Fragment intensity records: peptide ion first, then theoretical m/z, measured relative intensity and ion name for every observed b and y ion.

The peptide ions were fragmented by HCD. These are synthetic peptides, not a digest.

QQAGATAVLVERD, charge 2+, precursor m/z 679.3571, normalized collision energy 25
	257.124|50.0 b2
	290.146|14.3 y2
	328.162|21.4 b3
	419.188|42.8 y3
	456.220|7.1 b5
	518.257|57.1 y4
	612.838|42.8 b12(2+)
	631.341|100.0 y5
	730.409|57.1 y6
	801.446|64.3 y7
	902.494|100.0 y8
	973.531|21.4 y9
	1030.553|57.1 y10
	1101.590|85.7 y11

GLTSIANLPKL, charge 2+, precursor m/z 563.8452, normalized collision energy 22
	132.102|3.0 y1
	171.113|32.0 b2
	260.197|10.0 y2
	272.160|31.0 b3
	357.250|98.0 y3
	359.193|10.0 b4
	384.753|2.0 y7(2+)
	428.269|2.0 y8(2+)
	472.277|17.0 b5
	478.792|84.0 y9(2+)
	498.298|7.0 b10(2+)
	543.314|8.0 b6
	584.377|27.0 y5
	655.414|100.0 y6
	657.357|5.0 b7
	768.498|32.0 y7
	770.441|23.0 b8
	855.530|50.0 y8
	867.493|3.0 b9
	956.578|45.0 y9
	995.588|2.0 b10

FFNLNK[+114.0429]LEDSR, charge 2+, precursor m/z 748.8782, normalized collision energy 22
	175.119|8.0 y1
	262.151|70.0 y2
	295.144|28.0 b2
	377.178|28.0 y3
	409.187|50.0 b3
	506.221|33.0 y4
	522.271|21.0 b4
	544.788|5.0 y8(2+)
	601.810|100.0 y9(2+)
	619.305|57.0 y5
	636.314|16.0 b5
	675.344|32.0 y10(2+)
	861.442|33.0 y6
	878.452|29.0 b6
	975.485|77.0 y7
	991.536|22.0 b7
	1088.569|35.0 y8
	1120.579|19.0 b8
	1202.612|42.0 y9
	1235.605|45.0 b9
	1322.638|5.0 b10

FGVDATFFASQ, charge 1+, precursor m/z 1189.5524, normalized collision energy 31
	147.076|28.0 y1
	205.097|24.7 b2
	234.108|64.5 y2
	304.166|28.0 b3
	305.146|22.6 y3
	419.193|100.0 b4
	452.214|23.7 y4
	490.230|37.6 b5
	591.277|43.0 b6
	599.282|60.2 y5
	738.346|51.6 b7
	885.414|16.1 b8

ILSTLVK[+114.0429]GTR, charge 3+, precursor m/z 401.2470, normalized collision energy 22
	175.119|5.0 y1
	227.175|38.0 b2
	276.167|6.0 y2
	288.167|27.0 y4(2+)
	314.207|4.0 b3
	333.188|65.0 y3
	337.701|22.0 y5(2+)
	394.243|31.0 y6(2+)
	415.255|10.0 b4
	435.276|2.0 b7(2+)
	444.767|15.0 y7(2+)
	488.283|100.0 y8(2+)
	528.339|9.0 b5
	544.825|49.0 y9(2+)
	575.326|69.0 y4
	627.408|3.0 b6
	674.394|39.0 y5
	787.478|27.0 y6
	888.526|6.0 y7
	975.558|3.0 y8

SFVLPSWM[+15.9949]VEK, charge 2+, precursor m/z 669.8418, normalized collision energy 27
	235.108|53.0 b2
	334.176|80.0 b3
	446.715|19.0 y7(2+)
	447.260|6.0 b4
	503.257|8.0 y8(2+)
	522.259|2.0 y4
	708.339|2.0 y5
	795.371|4.0 y6
	892.423|100.0 y7
	1005.507|21.0 y8
	1104.576|10.0 y9

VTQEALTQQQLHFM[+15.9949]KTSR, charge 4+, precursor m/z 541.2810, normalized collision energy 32
	175.119|15.0 y1
	201.123|46.0 b2
	262.151|8.0 y2
	329.182|3.0 b3
	363.199|22.0 y3
	393.202|9.0 y6(2+)
	458.225|20.0 b4
	461.732|32.0 y7(2+)
	491.294|13.0 y4
	507.593|19.0 y12(3+)
	518.274|27.0 y8(2+)
	529.262|33.0 b5
	545.287|5.0 y13(3+)
	582.303|27.0 y9(2+)
	638.329|77.0 y5
	642.346|12.0 b6
	646.332|68.0 y10(2+)
	710.362|45.0 y11(2+)
	760.886|100.0 y12(2+)
	785.397|31.0 y6
	817.428|25.0 y13(2+)
	852.946|29.0 y14(2+)
	917.467|28.0 y15(2+)
	922.456|26.0 y7
	1035.540|10.0 y8

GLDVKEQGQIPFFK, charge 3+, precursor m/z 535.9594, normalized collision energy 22
	147.113|1.0 y1
	171.113|22.0 b2
	269.655|4.0 y4(2+)
	286.140|6.0 b3
	294.181|2.0 y2
	385.208|2.0 b4
	478.246|5.0 b9(2+)
	534.788|2.0 b10(2+)
	538.302|24.0 y4
	611.335|10.0 y10(2+)
	651.386|6.0 y5
	660.869|15.0 y11(2+)
	718.383|100.0 y12(2+)
	836.466|2.0 y7
	955.484|4.0 b9

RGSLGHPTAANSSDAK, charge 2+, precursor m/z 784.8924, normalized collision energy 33
	147.113|14.0 y1
	218.150|58.0 y2
	333.177|17.0 y3
	420.209|9.0 y4
	507.241|12.0 y5
	531.776|11.0 b11(2+)
	575.292|12.0 b12(2+)
	608.326|98.0 b6
	621.284|11.0 y6
	676.321|100.0 b14(2+)
	692.321|20.0 y7
	711.840|41.0 b15(2+)
	806.427|10.0 b8
	948.501|19.0 b10
	961.458|54.0 y10
	1062.544|10.0 b11
	1098.517|10.0 y11
	1351.635|52.0 b14
	1422.672|15.0 b15

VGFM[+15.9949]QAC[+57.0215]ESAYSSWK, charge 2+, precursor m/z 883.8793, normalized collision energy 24
	147.113|24.0 y1
	304.166|24.0 b3
	333.192|30.0 y2
	420.224|24.0 y3
	451.201|27.0 b4
	507.256|67.0 y4
	579.260|25.0 b5
	650.297|20.0 b6
	670.320|31.0 y5
	732.300|41.0 y12(2+)
	741.357|35.0 y6
	805.834|22.0 y13(2+)
	810.327|15.0 b7
	828.389|39.0 y7
	957.431|28.0 y8
	1117.462|99.0 y9
	1188.499|100.0 y10
	1316.558|38.0 y11

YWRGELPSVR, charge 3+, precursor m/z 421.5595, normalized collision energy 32
	175.119|20.0 y1
	229.640|33.0 y4(2+)
	274.187|5.0 y2
	346.661|5.0 b5(2+)
	350.150|2.0 b2
	361.219|41.0 y3
	457.264|12.0 y8(2+)
	458.272|100.0 y4
	506.251|4.0 b3
	550.304|43.0 y9(2+)
	563.273|3.0 b4
	571.356|5.0 y5
	692.315|60.0 b5
	757.420|4.0 y7
	805.399|10.0 b6

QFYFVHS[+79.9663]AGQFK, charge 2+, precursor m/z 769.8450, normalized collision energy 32
	147.113|74.0 y1
	276.134|78.0 b2
	294.181|100.0 y2
	427.681|25.0 y7(2+)
	439.198|81.0 b3
	477.216|14.0 y8(2+)
	479.261|43.0 y4
	550.298|72.0 y5
	586.266|20.0 b4
	632.282|23.0 y10(2+)
	717.297|33.0 y6
	854.356|31.0 y7
	953.424|35.0 y8
	1100.492|45.0 y9
	1117.450|16.0 b9
	1263.556|21.0 y10

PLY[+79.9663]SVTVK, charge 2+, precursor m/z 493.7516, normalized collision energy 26
	147.113|68.0 y1
	211.144|28.0 b2
	246.181|26.0 y2
	347.229|13.0 y3
	445.225|14.0 y7(2+)
	446.297|2.0 y4
	454.174|31.0 b3
	533.329|10.0 y5
	541.206|12.0 b4
	640.274|21.0 b5
	741.322|29.0 b6
	776.359|100.0 y6
	840.390|7.0 b7
	889.443|70.0 y7

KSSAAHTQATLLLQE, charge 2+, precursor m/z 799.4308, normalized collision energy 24
	148.060|17.4 y1
	276.119|52.2 y2
	389.203|30.4 y3
	492.249|8.7 b10(2+)
	502.287|8.7 y4
	548.791|39.1 b11(2+)
	582.299|8.7 b6
	605.333|100.0 b12(2+)
	661.875|82.6 b13(2+)
	725.904|73.9 b14(2+)
	811.406|8.7 b8
	882.443|8.7 b9
	983.490|4.3 b10
	1096.575|21.7 b11
	1209.659|34.8 b12
	1322.743|34.8 b13